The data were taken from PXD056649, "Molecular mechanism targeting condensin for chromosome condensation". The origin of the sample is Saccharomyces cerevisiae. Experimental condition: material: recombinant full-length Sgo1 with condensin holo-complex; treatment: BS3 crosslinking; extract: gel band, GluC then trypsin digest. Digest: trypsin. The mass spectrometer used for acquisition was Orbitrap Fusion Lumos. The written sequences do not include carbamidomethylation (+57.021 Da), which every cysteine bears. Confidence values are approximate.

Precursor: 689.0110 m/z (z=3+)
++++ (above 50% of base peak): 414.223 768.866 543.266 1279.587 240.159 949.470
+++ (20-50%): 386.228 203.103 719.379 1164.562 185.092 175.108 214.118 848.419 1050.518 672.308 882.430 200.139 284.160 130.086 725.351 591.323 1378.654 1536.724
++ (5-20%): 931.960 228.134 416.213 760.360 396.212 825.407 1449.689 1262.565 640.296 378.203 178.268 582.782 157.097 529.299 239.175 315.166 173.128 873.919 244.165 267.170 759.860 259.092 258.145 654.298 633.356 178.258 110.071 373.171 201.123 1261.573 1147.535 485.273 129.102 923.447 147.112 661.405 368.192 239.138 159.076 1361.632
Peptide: TTVNISAVDNTTEQSNSRK
P(correct): 99%
Modifications: none | Calculated monoisotopic mass: 2064.0083 Da | Mass error: +1.4 ppm | Intensity explained: 67% | Protein match: Condensin complex subunit 3 (YCG1, Q06680) | Taxon: Saccharomyces cerevisiae | Measured neutral mass: 2064.011 Da
Ion assignments: y1-H2O = 129.102; y1-NH3 = 130.086; y1 = 147.112; internal-SA = 159.076; internal-TV-CO = 173.128; a2 = 175.108; b2-H2O = 185.092; internal-NI-CO = 200.139; internal-TV = 201.123; b2 = 203.103; internal-VN = 214.118; internal-NI = 228.134; internal-SAV = 258.145; b3-H2O = 284.160; internal-TVN = 315.166; internal-SAVD = 373.171; b4 = 416.213; b5 = 529.299; y10++ = 582.782; y5 = 591.323; y11++ = 640.296; y6 = 719.379; y13++ = 725.351; y14-H2O++ = 759.860; y14-NH3++ = 760.360; y14++ = 768.866; y15++ = 825.407; y7 = 848.419; y16-NH3++ = 873.919; y16++ = 882.430; y17-NH3++ = 923.447; y17++ = 931.960; y8 = 949.470; y9 = 1050.518; y10-NH3 = 1147.535; y10 = 1164.562; y11-H2O = 1261.573; y11-NH3 = 1262.565; y11 = 1279.587; y12-NH3 = 1361.632; y12 = 1378.654; y13 = 1449.689; y14 = 1536.724